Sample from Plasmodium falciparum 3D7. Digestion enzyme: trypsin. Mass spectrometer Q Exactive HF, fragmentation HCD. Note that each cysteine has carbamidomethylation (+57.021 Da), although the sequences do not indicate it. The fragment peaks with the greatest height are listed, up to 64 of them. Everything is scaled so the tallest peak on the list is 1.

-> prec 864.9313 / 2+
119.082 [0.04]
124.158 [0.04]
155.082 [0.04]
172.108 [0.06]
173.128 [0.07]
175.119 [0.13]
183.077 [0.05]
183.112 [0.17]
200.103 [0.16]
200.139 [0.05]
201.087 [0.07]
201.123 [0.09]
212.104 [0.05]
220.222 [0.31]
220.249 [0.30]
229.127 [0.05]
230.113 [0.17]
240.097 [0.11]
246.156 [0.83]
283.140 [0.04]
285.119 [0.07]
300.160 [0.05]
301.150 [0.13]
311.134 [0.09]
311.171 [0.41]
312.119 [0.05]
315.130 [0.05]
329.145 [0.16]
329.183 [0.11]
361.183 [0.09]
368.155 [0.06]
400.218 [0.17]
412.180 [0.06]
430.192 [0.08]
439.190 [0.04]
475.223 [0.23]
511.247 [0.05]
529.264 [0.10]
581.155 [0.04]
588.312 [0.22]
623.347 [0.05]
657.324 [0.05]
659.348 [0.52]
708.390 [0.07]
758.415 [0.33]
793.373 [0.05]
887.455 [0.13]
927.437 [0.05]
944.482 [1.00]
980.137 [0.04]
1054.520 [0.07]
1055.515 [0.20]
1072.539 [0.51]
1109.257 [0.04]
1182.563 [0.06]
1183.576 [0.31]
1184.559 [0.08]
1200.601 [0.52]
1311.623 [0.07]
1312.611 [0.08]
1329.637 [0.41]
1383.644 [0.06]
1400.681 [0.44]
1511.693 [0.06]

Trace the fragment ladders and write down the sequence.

Precursor m/z 864.9313, charge 2+, neutral mass 1727.848 Da.

The y-ion series, read from the C-terminus, with a start of 19.018 (water plus a proton):
y1 175.119: +156.101 = R
y2 246.156: +71.037 = A
y3 361.183: +115.027 = D
y4 475.223: +114.040 = N
y5 588.312: +113.089 = L/I
y6 659.348: +71.036 = A
y7 758.415: +99.067 = V
y8 887.455: +129.040 = E
y9 944.482: +57.027 = G
y10 1072.539: +128.057 = Q
y11 1200.601: +128.062 = Q
y12 1329.637: +129.036 = E
y13 1400.681: +71.044 = A
Interval from the last y ion to the full peptide (MH+): 328.17 = an open gap

From the N-terminus, the b series, with one proton (1.007) as its origin:
b2 201.123: +200.116 = perhaps L/I + S, or T + V (order unknown)
b3 329.183: +128.060 = Q
b4 400.218: +71.035 = A
b5 529.264: +129.046 = E
b6 657.324: +128.060 = Q

What the steps support is {200.116}QAEQQGEVALNDAR; they leave the rest open. L = Leu or Ile.

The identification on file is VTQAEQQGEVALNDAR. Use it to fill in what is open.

VT accounts for the 200.116 gap (calc. 200.116).
Whole peptide: calculated 1727.844 Da, measured 1727.848.

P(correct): 0.99
Interpreted peaks: 172.108 int QA-CO, 173.128 a2, 175.119 y1, 183.077 int AE-H2O, 183.112 b2-H2O, 200.103 int QA, 201.087 int AE, 201.123 b2, 212.104 int TQ-H2O, 229.127 y2-NH3, 230.113 int TQ, 246.156 y2, 283.140 int TQA-H2O, 301.150 int TQA, 311.134 int QAE-H2O, 311.171 b3-H2O, 315.130 int QGE, 329.145 int QAE, 329.183 b3, 361.183 y3, 400.218 b4, 430.192 int TQAE, 475.223 y4, 511.247 b5-H2O, 529.264 b5, 588.312 y5, 657.324 b6, 659.348 y6, 758.415 y7, 887.455 y8, 944.482 y9, 1054.520 y10-H2O, 1055.515 y10-NH3, 1072.539 y10, 1183.576 y11-NH3, 1200.601 y11, 1311.623 y12-H2O, 1312.611 y12-NH3, 1329.637 y12, 1383.644 y13-NH3, 1400.681 y13, 1511.693 y14-NH3